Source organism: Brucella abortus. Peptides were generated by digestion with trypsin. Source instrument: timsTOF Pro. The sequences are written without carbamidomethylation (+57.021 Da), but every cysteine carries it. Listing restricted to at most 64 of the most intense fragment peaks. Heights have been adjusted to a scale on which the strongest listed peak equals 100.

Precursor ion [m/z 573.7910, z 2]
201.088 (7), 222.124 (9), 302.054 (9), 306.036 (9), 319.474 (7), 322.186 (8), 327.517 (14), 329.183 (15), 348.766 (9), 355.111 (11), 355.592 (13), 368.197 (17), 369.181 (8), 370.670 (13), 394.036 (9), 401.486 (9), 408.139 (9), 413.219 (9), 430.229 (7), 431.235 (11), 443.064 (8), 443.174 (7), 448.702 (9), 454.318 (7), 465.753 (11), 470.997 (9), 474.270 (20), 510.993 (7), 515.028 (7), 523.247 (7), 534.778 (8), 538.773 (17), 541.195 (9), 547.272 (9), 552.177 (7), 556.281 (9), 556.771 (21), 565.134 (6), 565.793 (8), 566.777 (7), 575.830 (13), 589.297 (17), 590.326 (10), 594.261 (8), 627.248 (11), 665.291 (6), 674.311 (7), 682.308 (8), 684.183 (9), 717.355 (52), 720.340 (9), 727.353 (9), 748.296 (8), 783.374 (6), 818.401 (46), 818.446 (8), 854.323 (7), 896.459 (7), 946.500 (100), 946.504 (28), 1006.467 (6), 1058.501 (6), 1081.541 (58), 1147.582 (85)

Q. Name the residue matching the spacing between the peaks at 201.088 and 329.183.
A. A residue mass of 128.095, that of lysine (K), matches the observed gap of 128.095.

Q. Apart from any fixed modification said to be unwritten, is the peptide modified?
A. No modifications to list.

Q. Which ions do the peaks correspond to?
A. y4+ 474.270 | y5+ 589.297 | y6+ 717.355 | y7+ 818.401 | y8+ 946.500 | b2+ 201.088 | b3+ 329.183 | b4+ 430.229

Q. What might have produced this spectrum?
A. AEKTQDLGER
Posterior probability: 99%

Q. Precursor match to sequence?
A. The m/z calculates to 573.7911, so the error is -0.2 ppm.

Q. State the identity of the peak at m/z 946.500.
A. Assignment for m/z 946.500: y8+, i.e. the last 8 residues (KTQDLGER), charge 1+.

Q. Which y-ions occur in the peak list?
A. y4, y5, y6, y7 and y8.